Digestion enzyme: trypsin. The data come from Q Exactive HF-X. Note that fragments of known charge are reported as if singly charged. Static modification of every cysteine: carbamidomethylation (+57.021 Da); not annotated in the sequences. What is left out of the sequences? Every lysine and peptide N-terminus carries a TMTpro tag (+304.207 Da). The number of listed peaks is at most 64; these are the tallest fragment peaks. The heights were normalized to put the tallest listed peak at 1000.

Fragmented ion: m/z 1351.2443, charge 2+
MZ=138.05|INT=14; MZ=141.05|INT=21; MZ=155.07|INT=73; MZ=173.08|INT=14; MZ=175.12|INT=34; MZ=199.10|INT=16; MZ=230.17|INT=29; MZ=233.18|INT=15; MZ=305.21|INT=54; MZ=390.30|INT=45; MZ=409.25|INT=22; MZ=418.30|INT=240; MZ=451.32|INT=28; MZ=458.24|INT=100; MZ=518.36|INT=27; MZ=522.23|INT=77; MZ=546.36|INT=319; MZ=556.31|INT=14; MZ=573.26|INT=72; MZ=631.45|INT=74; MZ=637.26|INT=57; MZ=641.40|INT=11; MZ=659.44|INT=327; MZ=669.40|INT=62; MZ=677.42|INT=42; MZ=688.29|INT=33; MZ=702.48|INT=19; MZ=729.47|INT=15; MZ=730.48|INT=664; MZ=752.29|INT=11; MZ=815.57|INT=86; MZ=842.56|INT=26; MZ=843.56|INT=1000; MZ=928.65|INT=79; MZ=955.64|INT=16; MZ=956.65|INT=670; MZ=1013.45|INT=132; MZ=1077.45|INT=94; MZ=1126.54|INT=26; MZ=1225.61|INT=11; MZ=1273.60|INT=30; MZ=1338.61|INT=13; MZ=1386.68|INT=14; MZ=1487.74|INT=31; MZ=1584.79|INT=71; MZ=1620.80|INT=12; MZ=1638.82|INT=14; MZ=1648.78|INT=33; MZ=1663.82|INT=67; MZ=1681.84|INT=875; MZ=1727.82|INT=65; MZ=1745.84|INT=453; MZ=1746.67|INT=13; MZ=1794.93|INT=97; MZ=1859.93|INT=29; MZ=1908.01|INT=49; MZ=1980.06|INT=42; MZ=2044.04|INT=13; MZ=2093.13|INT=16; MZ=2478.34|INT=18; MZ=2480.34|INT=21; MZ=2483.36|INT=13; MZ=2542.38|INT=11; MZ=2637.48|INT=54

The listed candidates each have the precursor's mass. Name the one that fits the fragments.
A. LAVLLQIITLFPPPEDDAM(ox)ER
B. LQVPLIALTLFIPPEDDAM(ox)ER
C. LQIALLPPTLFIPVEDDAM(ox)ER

C

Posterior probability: 99%
Ion assignments: y1 175.12; cleaved tag 305.21; a1 390.30; int LPPT 409.25; b1 418.30; y4-CH4SO 458.24; a2 518.36; y4 522.23; b2 546.36; int PPTLF 556.31; y5-CH4SO 573.26; a3 631.45; y5 637.26; b3 659.44; int PPTLFI 669.40; y6-CH4SO 688.29; a4 702.48; b4 730.48; y6 752.29; a5 815.57; b5 843.56; a6 928.65; b6 956.65; y9-CH4SO 1013.45; y9 1077.45; y10-CH4SO 1126.54; y11-CH4SO 1273.60; y12-CH4SO 1386.68; y13-CH4SO 1487.74; y14-CH4SO 1584.79; y14 1648.78; y15-CH4SO 1681.84; y15-H2O 1727.82; y15 1745.84; y16-CH4SO 1794.93; y17-CH4SO 1908.01